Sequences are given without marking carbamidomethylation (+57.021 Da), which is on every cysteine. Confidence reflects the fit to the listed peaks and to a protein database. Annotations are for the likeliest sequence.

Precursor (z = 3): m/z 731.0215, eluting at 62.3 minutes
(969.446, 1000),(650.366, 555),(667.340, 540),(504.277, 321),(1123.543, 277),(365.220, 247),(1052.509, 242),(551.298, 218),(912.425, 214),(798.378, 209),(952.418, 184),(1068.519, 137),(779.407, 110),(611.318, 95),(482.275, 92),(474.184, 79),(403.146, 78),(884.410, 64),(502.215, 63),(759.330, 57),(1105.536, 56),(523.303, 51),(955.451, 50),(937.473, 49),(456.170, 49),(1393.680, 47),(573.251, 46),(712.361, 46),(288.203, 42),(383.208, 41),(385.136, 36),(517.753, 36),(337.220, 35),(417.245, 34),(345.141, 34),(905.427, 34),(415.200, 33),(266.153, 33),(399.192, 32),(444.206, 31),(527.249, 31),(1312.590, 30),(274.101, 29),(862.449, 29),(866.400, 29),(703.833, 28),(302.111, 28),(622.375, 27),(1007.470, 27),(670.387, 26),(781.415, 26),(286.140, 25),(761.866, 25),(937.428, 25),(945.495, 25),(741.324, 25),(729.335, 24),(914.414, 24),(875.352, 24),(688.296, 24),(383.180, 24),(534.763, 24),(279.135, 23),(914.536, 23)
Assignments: 288.203 (y2 +LR), 417.245 (y3 +E), 504.277 (y4 +S), 667.340 (y5 +Y), 798.378 (y6 +M), 912.425 (y7 +N), 969.446 (y8 +G), 1068.519 (y9 +V), 534.763 (y9^2), 266.153 (b3 +PAP), 365.220 (b4 +V), 551.298 (b5 +W), 650.366 (b6 +V), 779.407 (b7 +E), 937.473 (b9 +TG), 1052.509 (b10 +D), 1123.543 (b11 +A), 1393.680 (b14 +VGN), 952.418 (y8-NH3), 862.449 (b8-H2O), 1105.536 (b11-H2O), 523.303 (a5), 622.375 (a6), 274.101 (internal TGD), 286.140 (internal DAV), 345.141 (internal TGDA), 383.208 (internal PVW), 403.146 (internal ETGD), 415.200 (internal WVE), 482.275 (internal PVWV), 611.318 (internal PVWVE)
ID: PAPVWVETGDAVGNMYSELR, 0.99
Modifications: none
Formula: C97H147N25O31S
Theoretical neutral mass: 2190.0416 Da
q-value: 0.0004

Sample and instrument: Sampled organism(s): Arabidopsis thaliana. Conditions of this sample: extract: IgG bead affinity purification, in-gel tryptic digest. Digestion of the proteins employed trypsin. Analysis was carried out on maXis.